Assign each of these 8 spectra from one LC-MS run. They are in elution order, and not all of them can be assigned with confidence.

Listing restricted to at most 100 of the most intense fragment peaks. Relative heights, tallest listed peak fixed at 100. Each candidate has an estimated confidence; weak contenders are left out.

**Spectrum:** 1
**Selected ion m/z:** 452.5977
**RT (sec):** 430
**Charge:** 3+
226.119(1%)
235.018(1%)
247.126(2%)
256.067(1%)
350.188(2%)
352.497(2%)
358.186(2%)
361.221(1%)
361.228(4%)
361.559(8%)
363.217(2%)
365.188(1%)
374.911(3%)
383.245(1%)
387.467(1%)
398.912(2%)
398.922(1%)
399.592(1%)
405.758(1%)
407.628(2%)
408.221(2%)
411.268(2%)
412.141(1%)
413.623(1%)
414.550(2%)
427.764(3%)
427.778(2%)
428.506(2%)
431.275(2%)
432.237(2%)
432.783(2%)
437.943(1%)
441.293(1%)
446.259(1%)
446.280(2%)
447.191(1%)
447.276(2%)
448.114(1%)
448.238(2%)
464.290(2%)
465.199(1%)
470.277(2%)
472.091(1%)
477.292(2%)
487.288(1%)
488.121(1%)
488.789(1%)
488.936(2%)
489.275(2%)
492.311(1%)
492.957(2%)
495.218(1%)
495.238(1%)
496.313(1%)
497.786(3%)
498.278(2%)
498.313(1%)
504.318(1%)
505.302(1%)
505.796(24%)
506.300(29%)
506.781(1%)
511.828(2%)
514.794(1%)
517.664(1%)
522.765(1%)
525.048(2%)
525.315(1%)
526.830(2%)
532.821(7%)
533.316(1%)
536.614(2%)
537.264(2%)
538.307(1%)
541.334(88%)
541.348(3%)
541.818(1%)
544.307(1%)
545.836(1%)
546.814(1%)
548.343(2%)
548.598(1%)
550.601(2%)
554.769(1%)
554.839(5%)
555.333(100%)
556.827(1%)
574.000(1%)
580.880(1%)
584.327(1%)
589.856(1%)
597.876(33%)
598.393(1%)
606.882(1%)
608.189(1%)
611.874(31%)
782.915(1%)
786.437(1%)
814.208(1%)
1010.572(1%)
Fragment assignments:
  247.126 y2
  477.292 b8^2
  1010.572 b9
  505.796 b9^2
  555.333 b10^2
  611.874 b11^2
  546.814 b10-NH3^2
  506.300 b9^2+i
Rank 1: AERKIRQAGVID
Reliability: leaning, 70%
Lower-ranked matches: none close

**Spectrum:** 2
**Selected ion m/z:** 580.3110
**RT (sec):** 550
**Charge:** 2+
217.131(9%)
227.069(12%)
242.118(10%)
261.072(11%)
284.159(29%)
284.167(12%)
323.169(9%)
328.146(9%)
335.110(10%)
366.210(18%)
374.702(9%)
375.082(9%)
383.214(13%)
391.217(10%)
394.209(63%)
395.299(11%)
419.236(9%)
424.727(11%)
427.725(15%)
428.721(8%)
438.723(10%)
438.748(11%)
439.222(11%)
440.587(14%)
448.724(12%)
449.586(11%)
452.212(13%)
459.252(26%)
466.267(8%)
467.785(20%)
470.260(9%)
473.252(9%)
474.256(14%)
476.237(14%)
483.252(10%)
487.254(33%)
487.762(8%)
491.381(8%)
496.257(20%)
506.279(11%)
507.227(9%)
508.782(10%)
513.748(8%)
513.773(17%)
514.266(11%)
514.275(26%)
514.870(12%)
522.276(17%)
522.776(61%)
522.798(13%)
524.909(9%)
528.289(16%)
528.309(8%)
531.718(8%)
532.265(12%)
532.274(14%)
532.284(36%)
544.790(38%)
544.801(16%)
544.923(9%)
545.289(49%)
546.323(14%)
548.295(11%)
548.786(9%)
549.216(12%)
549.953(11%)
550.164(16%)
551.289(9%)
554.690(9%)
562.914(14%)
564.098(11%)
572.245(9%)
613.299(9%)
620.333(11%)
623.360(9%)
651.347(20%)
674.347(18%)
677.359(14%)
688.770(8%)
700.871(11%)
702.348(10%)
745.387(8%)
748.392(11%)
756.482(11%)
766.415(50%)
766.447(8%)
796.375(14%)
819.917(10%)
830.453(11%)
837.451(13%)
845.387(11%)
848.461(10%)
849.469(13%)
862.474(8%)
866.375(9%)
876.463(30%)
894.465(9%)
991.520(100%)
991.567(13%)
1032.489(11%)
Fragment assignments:
  284.159 y3
  766.415 y7
  837.451 y8
  894.465 y9
  991.520 y10
  496.257 y10^2
  544.790 y11^2
  323.169 b4
  394.209 b5
  748.392 b8
  374.702 b8^2
  876.463 b9
  487.254 b10^2
  522.776 b11^2
  651.347 y6-H2O
  439.222 y9-NH3^2
  473.252 b6-H2O
  513.773 b11-H2O^2
  514.266 b11-NH3^2
  366.210 a5
  848.461 a9
  452.212 PGAPE internal
  483.252 PEKQ internal
  545.289 y11^2+i
Rank 1: APPGAPEKQPAP
Reliability: confident, 99%
Lower-ranked matches: none close

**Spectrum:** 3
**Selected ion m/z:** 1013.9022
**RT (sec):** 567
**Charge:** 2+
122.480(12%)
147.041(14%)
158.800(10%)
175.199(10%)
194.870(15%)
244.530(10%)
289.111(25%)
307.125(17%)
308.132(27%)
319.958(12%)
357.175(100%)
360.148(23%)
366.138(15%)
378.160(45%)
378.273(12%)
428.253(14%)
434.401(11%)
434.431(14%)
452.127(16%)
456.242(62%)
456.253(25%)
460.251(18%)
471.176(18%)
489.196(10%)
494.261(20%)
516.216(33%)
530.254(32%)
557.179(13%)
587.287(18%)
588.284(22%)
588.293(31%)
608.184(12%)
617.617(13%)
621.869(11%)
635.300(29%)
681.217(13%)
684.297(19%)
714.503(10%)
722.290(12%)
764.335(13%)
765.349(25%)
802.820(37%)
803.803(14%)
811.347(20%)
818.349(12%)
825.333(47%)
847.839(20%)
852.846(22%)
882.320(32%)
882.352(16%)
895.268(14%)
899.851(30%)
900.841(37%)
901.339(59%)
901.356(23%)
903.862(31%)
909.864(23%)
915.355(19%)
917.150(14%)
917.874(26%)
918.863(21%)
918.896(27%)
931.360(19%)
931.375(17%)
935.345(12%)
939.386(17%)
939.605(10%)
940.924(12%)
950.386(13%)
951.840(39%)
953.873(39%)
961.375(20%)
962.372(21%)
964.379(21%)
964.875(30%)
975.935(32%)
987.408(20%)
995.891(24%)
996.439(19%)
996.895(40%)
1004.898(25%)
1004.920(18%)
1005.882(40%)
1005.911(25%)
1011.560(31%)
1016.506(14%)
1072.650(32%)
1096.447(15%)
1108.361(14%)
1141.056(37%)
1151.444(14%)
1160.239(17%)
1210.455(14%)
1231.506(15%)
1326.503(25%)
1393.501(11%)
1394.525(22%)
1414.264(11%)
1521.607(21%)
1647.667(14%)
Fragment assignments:
  307.125 y3
  378.160 y4
  635.300 y6
  764.335 y7
  1210.455 y11
  899.851 y16^2
  964.379 y17^2
  357.175 b3
  456.242 b4
  587.287 b5
  825.333 b14^2
  917.874 b16^2
  961.375 b17^2
  289.111 y3-H2O
  360.148 y4-H2O
  489.196 y5-H2O
  684.297 b6-H2O
  915.355 b8-NH3
  428.253 a4
  1004.898 parent-H2O^2
  964.875 y17^2+i
Rank 1: VEQVMDDDESDEKEANSS
Reliability: confident, 99%
Lower-ranked matches: none close

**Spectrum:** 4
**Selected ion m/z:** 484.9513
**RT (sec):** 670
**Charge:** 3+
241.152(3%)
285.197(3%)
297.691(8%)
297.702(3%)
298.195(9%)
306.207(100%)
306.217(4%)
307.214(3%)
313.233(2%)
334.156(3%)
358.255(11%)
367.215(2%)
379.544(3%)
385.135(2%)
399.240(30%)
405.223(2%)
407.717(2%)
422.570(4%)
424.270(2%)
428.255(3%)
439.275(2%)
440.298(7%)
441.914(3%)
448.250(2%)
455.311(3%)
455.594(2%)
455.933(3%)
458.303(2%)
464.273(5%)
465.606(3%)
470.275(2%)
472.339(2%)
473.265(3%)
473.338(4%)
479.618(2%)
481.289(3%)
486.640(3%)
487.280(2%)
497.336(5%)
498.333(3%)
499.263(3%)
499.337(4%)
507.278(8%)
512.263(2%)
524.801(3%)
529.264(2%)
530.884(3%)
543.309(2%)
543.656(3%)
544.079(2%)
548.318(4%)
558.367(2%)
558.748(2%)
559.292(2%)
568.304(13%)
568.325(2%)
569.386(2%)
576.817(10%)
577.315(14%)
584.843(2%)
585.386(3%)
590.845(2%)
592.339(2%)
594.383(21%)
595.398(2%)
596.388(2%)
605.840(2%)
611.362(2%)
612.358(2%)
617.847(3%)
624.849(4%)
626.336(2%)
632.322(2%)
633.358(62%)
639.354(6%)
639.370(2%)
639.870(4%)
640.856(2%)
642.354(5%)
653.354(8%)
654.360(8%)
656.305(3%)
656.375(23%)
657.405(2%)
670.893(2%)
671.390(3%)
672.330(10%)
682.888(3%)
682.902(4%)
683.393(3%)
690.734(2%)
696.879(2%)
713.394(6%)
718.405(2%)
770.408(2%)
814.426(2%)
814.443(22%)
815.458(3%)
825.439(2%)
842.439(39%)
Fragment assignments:
  358.255 y3
  306.207 y5^2
  399.240 y7^2
  507.278 y9^2
  440.298 b4
  656.375 b6
  713.394 b7
  842.439 b8
  497.336 y4-NH3
  594.383 y5-NH3
  297.691 y5-NH3^2
  576.817 y10-NH3^2
  633.358 y11-NH3^2
  682.888 y12-NH3^2
  639.354 b6-NH3
  653.354 b12-NH3^2
  814.443 a8
  577.315 y10-NH3^2+i
  683.393 y12-NH3^2+i
Rank 1: AVLRTDGEPRARL-[-0.9840]
Reliability: fairly confident, 90%
Lower-ranked matches: none close

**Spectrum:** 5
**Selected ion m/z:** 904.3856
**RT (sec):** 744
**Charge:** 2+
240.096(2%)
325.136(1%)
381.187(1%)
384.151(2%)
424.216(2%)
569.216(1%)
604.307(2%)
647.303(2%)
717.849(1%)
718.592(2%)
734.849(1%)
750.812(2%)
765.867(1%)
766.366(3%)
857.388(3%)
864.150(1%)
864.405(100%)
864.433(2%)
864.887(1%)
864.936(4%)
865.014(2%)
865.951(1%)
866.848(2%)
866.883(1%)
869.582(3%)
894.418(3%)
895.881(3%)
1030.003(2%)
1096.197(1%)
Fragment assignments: nothing assigned
Rank 1: no reliable match

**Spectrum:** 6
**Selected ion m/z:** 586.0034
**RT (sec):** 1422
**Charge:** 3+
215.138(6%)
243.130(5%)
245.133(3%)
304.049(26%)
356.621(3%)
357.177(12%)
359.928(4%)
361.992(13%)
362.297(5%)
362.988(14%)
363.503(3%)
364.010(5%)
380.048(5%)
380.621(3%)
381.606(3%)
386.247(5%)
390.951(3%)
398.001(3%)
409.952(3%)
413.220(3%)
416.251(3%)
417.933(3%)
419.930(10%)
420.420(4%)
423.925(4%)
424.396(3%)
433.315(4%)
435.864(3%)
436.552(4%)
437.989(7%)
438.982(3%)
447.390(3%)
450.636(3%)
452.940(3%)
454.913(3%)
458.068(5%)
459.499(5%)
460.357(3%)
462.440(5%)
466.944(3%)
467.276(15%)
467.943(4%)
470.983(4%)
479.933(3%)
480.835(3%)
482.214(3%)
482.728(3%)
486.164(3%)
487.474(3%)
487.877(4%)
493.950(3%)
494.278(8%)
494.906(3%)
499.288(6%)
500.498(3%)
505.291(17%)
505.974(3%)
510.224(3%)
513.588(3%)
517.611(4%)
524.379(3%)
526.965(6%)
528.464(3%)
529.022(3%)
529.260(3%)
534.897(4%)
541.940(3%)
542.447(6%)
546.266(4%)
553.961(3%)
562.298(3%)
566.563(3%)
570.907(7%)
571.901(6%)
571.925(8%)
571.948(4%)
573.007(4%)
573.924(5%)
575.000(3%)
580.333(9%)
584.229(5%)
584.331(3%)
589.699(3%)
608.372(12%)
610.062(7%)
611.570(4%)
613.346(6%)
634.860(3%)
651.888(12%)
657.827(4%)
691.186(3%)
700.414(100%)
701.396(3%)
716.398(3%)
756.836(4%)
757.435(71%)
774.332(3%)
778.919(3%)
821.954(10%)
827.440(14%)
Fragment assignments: nothing assigned
Rank 1: none found

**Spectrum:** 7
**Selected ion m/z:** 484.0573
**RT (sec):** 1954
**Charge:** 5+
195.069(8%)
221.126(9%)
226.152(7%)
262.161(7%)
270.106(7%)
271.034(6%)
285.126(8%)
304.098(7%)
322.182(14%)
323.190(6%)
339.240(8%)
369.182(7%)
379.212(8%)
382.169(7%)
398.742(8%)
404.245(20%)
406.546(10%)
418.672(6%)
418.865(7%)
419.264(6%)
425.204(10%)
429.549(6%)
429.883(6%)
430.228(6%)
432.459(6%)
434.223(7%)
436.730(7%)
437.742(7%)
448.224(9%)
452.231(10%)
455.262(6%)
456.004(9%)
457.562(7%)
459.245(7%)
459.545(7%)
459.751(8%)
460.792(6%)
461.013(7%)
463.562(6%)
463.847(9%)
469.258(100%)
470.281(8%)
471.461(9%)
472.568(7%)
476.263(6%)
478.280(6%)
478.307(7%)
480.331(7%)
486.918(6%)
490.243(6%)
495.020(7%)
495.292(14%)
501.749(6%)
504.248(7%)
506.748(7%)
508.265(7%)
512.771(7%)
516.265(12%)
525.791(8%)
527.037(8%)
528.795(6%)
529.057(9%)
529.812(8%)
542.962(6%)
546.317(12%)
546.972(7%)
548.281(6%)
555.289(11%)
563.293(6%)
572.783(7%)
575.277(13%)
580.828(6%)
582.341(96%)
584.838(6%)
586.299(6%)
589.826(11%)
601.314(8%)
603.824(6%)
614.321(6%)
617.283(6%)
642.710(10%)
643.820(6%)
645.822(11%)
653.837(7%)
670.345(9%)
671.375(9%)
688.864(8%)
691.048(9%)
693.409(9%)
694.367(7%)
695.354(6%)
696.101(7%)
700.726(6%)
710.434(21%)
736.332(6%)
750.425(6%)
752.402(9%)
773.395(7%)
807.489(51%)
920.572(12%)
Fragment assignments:
  322.182 y2
  469.258 y3
  582.341 y4
  710.434 y5
  807.489 y6
  404.245 y6^2
  920.572 y7
  460.792 y7^2
  584.838 y9^2
  671.375 y16^3
  304.098 b2
  452.231 y3-NH3
  693.409 y5-NH3
  339.240 LPK internal
Rank 1: [+42.0106]-M[+15.9949]NTSFTRKSHTFLPKLFFR
Reliability: confident, 98%
Lower-ranked matches: none close

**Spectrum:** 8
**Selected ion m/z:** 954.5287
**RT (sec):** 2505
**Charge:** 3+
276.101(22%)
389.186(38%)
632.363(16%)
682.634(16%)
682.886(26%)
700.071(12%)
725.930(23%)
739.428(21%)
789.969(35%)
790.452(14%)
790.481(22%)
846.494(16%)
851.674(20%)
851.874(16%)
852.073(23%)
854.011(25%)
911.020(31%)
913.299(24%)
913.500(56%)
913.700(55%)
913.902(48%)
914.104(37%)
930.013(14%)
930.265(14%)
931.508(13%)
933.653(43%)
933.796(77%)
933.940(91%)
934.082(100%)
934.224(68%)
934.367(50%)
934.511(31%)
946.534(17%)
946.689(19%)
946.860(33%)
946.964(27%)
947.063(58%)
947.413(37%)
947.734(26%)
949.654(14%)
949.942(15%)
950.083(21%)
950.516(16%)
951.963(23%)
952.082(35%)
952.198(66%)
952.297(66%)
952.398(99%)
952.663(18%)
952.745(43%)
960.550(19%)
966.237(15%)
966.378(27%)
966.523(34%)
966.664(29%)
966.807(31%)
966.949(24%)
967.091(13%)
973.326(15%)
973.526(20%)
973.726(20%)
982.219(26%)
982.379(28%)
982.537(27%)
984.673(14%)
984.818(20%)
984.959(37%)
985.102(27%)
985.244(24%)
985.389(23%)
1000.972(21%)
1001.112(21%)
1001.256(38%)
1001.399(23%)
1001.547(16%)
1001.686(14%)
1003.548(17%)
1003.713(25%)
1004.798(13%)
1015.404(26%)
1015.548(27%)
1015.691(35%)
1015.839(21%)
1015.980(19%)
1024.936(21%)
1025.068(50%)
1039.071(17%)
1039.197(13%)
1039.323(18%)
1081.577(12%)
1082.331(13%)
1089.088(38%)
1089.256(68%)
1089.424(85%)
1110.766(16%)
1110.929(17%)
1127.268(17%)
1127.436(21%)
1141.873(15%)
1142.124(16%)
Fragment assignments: nothing assigned
Rank 1: unassigned

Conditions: The sample was taken from Mus musculus. Sample conditions: material: hippocampus; extract: endogenous peptide extract. No protease digestion was performed before the peptides were measured. Acquisition was done on timsTOF HT.